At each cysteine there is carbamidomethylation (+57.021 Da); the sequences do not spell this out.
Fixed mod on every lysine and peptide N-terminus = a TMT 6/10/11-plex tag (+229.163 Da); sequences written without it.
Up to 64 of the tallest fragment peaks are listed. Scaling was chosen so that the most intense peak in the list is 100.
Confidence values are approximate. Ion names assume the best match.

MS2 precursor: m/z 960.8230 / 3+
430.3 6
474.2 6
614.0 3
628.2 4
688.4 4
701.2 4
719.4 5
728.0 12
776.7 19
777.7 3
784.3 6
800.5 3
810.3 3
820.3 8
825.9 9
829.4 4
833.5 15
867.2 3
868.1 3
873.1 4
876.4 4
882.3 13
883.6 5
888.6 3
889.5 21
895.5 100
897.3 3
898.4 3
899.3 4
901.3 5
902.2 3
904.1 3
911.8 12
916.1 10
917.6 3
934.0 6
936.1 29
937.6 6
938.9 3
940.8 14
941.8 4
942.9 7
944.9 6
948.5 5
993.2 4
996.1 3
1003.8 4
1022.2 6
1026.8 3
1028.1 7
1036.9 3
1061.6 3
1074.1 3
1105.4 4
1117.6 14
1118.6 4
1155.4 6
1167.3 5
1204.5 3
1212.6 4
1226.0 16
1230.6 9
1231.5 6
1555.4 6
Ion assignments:
b10-H3PO4^2+	776.7
b11-H3PO4^2+	833.5
y10	1117.6
b11^2+ or b12-H3PO4^2+	882.3
y11	1230.6
b10^2+	825.9
y7	820.3
y11 13C	1231.5
b2	474.2
b9-H3PO4^2+	719.4
y10 13C	1118.6
y5-H2O	688.4
b5-H3PO4	701.2
b6-H3PO4	800.5
Likeliest peptide: EDS(ph)ASVKS(ph)LDLPSIGGSSVGK (prob. 60%); EDSAS(ph)VKS(ph)LDLPSIGGSSVGK (prob. 40%)
Same sequence; the site is what is uncertain.
Measured neutral mass: 2879.447 Da

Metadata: Sample species: Homo sapiens. Recorded for this sample: strain: HEK293T; material: cells; extract: phosphopeptide enrichment (Fe-NTA); fraction: 6. Protease for the digest: trypsin. How were the spectra acquired? On Orbitrap Fusion Lumos, using CID. Expect fragment mass errors of up to 0.5 m/z.